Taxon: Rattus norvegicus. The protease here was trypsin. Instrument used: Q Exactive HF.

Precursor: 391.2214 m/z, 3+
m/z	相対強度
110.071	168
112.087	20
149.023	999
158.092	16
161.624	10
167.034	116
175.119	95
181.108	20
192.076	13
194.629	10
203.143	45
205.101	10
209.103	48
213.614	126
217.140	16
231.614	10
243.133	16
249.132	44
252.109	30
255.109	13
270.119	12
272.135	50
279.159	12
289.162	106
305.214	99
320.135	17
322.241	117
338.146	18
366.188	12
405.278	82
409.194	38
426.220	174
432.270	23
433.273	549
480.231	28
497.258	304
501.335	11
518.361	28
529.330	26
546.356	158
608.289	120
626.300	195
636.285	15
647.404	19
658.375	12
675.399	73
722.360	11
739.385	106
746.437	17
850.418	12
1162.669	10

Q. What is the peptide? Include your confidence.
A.
- [TMTpro]-QLEAHNR - confident

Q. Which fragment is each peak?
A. 175.119 (y1), 289.162 (y2), 426.220 (y3), 213.614 (y3(2+)), 497.258 (y4), 249.132 (y4(2+)), 626.300 (y5), 739.385 (y6), 433.273 (b1), 546.356 (b2), 675.399 (b3), 746.437 (b4), 158.092 (y1-NH3), 272.135 (y2-NH3), 409.194 (y3-NH3), 205.101 (y3-NH3(2+)), 480.231 (y4-NH3), 608.289 (y5-H2O), 722.360 (y6-NH3), 529.330 (b2-NH3), 658.375 (b3-NH3), 405.278 (a1), 518.361 (a2), 647.404 (a3), 181.108 (AH-CO internal), 209.103 (AH internal), 243.133 (LE internal), 252.109 (HN internal), 320.135 (EAH-H2O internal), 338.146 (EAH internal), 110.071 (Imm-H), 112.087 (Imm-R-NH3), 305.214 (intact tag)

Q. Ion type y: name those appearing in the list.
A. y1, y2, y3, y4, y5 and y6.

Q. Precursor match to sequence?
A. The calculated m/z is 391.2216, so the error is -0.5 ppm.

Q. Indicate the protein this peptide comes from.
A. Neurofilament heavy polypeptide (Nefh, P16884), residues 114 to 120.